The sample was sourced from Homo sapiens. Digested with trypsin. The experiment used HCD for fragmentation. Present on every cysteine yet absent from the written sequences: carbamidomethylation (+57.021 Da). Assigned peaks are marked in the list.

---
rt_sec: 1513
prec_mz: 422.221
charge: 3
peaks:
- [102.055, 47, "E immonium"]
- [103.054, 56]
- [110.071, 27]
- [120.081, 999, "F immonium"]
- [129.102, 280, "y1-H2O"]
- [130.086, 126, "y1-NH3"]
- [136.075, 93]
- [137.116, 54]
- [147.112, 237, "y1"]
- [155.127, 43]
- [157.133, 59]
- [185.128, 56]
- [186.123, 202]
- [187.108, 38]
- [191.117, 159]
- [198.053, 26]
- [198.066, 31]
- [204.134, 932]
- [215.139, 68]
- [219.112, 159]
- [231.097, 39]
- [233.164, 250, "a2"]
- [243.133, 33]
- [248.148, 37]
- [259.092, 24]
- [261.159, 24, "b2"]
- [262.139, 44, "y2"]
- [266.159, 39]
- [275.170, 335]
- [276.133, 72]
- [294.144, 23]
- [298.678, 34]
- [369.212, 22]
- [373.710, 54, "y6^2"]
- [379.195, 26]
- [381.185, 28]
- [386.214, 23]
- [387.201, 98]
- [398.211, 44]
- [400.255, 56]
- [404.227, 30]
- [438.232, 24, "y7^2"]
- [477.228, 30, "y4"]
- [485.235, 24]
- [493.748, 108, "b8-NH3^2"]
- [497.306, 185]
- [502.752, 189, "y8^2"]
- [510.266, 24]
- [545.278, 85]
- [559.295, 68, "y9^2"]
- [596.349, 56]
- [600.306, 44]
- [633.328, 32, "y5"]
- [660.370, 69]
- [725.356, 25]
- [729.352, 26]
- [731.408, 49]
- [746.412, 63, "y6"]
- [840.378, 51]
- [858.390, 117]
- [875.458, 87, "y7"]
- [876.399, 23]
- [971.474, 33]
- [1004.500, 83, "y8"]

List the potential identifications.
FIEELRTNDK
Confidence: 0.99

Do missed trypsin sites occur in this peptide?
Yes: after R6 (1 in all).